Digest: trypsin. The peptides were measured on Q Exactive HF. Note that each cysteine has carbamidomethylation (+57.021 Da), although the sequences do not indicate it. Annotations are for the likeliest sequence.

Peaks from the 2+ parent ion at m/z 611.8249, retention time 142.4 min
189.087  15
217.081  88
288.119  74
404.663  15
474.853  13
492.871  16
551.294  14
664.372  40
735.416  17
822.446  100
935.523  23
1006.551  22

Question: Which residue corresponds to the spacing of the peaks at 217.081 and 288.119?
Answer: The interval measures 71.038 and matches alanine (A), residue mass 71.037.

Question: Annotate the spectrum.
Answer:
551.294 y4
664.372 y5 +L
735.416 y6 +A
822.446 y7 +S
935.523 y8 +L
1006.551 y9 +A
217.081 b2 +TD
288.119 b3 +A
189.087 a2

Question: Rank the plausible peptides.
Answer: TDALSALQFTR - 99%

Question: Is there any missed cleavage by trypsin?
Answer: Missed sites: 0.

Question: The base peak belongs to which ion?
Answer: The signal at m/z 822.446 is annotated y7: the last 7 residues (SALQFTR), charge 1+.